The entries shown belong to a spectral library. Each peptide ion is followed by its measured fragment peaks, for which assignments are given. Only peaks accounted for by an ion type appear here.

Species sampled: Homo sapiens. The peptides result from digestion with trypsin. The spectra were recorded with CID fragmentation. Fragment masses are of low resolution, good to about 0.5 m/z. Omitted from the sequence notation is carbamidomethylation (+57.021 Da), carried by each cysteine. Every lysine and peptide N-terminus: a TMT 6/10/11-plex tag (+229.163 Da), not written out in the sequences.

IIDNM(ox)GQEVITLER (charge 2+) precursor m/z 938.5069
    343.26;0.18 [b1]
    456.34;0.17 [b2]
    518.29;0.12 [y4]
    571.32;1.00 [b3]
    572.34;0.14 [b3 M+1]
    730.32;0.18 [y6]
    929.61;0.57 [precursor-H2O++]
    1146.50;0.11 [b8]
    1305.60;0.54 [y11]
    1306.66;0.21 [y11 M+1]
    1358.74;0.13 [b10]
    1701.95;0.11 [b13]
Estimated confidence: almost certain

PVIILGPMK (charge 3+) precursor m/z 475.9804
    302.72;1.00 [y3++]
    326.81;0.07 [b4++]
    331.32;0.42 [y4++]
    358.25;0.04 [y1-H2O]
    376.30;0.17 [y1]
    383.29;0.30 [b5++]
    387.88;0.18 [y5++]
    411.96;0.63 [b6++]
    507.23;0.08 [y2]
    525.83;0.05 [b8++]
    539.30;0.06 [b3]
    540.36;0.02 [b3 M+1]
    604.26;0.49 [y3]
    605.30;0.11 [y3 M+1]
    652.39;0.28 [b4]
    653.34;0.09 [b4 M+1]
    661.43;0.31 [y4]
    765.39;0.20 [b5]
    766.33;0.10 [b5 M+1]
    822.45;0.39 [b6]
    823.49;0.15 [b6 M+1]
Estimated confidence: almost certain